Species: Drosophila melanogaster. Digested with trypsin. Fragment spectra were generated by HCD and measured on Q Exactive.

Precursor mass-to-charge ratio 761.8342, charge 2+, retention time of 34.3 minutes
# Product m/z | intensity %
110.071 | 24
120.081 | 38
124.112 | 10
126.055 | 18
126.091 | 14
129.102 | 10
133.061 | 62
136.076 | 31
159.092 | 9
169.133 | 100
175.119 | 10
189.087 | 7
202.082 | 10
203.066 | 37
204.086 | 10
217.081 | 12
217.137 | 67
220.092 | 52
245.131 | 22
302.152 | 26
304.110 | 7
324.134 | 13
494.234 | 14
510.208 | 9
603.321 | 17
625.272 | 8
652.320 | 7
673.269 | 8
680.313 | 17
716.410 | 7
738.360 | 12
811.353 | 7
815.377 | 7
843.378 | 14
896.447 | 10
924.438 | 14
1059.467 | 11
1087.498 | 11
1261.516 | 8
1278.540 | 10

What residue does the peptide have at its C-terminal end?
Asparagine, symbol N.

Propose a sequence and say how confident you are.
LMGLGEHWYSESN - 0.99

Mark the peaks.
110.071: immonium H | 133.061: y1 | 136.076: immonium Y | 159.092: immonium W | 189.087: SE-CO internal | 202.082: y2-H2O | 203.066: y2-NH3 | 217.081: SE internal | 217.137: a2 | 220.092: y2 | 245.131: b2 | 302.152: b3 | 510.208: GEHW internal | 738.360: b7 | 896.447: a8 | 924.438: b8 | 1087.498: b9 | 1261.516: y11-NH3 | 1278.540: y11